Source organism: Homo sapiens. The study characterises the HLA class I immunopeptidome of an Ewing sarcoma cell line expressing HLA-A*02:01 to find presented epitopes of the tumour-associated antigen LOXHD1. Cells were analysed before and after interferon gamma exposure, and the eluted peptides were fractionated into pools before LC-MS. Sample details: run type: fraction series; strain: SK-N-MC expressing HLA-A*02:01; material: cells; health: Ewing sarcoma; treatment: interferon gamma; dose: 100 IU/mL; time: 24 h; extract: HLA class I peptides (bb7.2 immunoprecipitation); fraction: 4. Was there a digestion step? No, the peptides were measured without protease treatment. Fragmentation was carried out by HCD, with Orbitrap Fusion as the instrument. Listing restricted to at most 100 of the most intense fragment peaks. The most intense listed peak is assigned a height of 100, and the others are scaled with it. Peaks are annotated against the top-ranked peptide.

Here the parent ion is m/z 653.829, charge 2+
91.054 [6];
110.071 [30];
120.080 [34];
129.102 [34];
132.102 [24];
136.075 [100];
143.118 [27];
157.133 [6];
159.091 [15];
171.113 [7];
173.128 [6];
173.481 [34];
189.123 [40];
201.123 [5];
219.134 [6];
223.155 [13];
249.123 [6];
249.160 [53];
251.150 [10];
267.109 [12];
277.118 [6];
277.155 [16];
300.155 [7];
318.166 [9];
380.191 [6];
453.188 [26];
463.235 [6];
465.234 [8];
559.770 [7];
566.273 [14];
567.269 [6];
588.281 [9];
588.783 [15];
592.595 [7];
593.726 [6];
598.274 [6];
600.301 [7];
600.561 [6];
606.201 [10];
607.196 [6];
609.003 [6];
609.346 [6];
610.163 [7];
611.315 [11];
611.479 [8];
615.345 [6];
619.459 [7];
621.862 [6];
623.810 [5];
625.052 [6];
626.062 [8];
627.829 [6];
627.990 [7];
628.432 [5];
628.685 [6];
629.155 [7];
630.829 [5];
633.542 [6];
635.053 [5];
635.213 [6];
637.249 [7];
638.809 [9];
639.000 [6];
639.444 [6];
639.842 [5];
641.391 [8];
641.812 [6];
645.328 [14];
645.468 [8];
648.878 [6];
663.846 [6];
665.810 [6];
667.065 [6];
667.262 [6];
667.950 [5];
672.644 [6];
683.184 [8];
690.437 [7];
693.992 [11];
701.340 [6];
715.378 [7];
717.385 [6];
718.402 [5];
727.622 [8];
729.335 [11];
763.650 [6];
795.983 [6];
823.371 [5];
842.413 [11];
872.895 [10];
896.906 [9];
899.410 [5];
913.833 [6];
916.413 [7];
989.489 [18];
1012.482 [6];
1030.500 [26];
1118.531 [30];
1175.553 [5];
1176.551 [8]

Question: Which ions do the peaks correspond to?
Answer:
* 132.102 = y1
* 189.123 = y2
* 318.166 = y3
* 465.234 = y4
* 715.378 = y6
* 1030.500 = y8
* 277.155 = b2
* 463.235 = b3
* 729.335 = b5
* 842.413 = b6
* 989.489 = b7
* 1118.531 = b8
* 559.770 = b8 2+
* 1175.553 = b9
* 588.281 = b9 2+
* 171.113 = y2-H2O
* 300.155 = y3-H2O
* 1012.482 = y8-H2O
* 249.160 = a2
* 701.340 = a5
* 223.155 = HI-CO internal
* 249.123 = FE-CO internal
* 251.150 = HI internal
* 267.109 = EH internal
* 277.118 = FE internal
* 380.191 = EHI internal
* 453.188 = WEH internal
* 566.273 = LWEH internal
* 110.071 = imm. H
* 120.080 = imm. F
* 136.075 = imm. Y
* 159.091 = imm. W

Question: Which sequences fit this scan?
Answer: YLWEHIFEGL (confident)

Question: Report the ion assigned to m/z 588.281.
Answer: m/z 588.281 is b9 2+: the first 9 residues (YLWEHIFEG), charge 2+.

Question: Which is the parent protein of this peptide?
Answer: Ribitol-5-phosphate xylosyltransferase 1 (RXYLT1, Q9Y2B1), residues 111 to 120.

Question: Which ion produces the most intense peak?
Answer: Ion: imm. Y. m/z: 136.075. Corresponds to the immonium ion of tyrosine.